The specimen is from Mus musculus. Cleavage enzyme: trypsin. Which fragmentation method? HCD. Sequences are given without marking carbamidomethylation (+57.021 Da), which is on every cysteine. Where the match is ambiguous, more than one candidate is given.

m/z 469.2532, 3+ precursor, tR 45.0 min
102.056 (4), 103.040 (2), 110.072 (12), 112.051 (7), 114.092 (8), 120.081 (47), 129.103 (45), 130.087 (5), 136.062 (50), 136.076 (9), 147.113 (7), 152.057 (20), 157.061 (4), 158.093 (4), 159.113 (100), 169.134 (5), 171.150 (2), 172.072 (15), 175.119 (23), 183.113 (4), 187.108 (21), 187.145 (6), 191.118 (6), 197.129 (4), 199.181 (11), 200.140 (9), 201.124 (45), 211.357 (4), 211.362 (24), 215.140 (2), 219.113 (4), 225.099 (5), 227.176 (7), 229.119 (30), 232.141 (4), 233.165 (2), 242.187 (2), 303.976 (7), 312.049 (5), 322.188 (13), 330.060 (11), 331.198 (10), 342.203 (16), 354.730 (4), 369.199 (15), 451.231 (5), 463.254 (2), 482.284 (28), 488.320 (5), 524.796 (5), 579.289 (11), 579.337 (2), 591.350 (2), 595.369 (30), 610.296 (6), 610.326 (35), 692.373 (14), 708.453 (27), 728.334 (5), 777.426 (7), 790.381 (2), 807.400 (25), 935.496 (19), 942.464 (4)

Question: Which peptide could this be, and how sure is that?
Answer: SVGNIKDIQEFR [very strong, 99%]

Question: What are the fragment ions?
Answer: [(175.119, "y1+ +R"), (322.188, "y2+ +F"), (451.231, "y3+ +E"), (579.289, "y4+ +Q"), (692.373, "y5+ +I"), (807.400, "y6+ +D"), (935.496, "y7+ +K"), (524.796, "y8++ +I"), (610.326, "y10++ +GN"), (187.108, "b2+ +SV"), (158.093, "y1-NH3+"), (790.381, "y6-NH3+"), (159.113, "a2+"), (463.254, "p-H2O+++"), (102.056, "E immonium"), (120.081, "F immonium")]
Likely also present: DILLIGHR/2 at m/z 468.78, with b2+ 229.119, b3+ 342.203, y3+ 369.199, y4+ 482.284, y5+ 595.369, y6+ 708.453